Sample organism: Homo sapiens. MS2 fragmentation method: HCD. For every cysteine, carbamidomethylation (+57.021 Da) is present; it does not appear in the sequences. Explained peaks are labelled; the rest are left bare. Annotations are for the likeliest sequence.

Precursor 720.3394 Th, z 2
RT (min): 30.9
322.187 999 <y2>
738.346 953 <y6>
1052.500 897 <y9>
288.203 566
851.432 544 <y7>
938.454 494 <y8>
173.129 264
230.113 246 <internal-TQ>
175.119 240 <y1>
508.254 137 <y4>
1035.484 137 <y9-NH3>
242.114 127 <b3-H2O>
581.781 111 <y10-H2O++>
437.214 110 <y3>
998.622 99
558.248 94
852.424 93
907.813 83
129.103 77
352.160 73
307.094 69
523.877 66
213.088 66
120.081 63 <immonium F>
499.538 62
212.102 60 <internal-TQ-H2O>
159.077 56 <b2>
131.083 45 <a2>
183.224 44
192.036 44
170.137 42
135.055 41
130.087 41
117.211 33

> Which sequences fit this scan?
GTTQNSLTEADFR
How sure: high
Lower-ranked matches: nothing close

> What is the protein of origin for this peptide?
Vacuolar protein sorting-associated protein 4B (VPS4B, O75351), residues 315 to 327.

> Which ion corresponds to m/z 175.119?
m/z 175.119 is assigned as y1, that is, the last residue (R), charge 1+.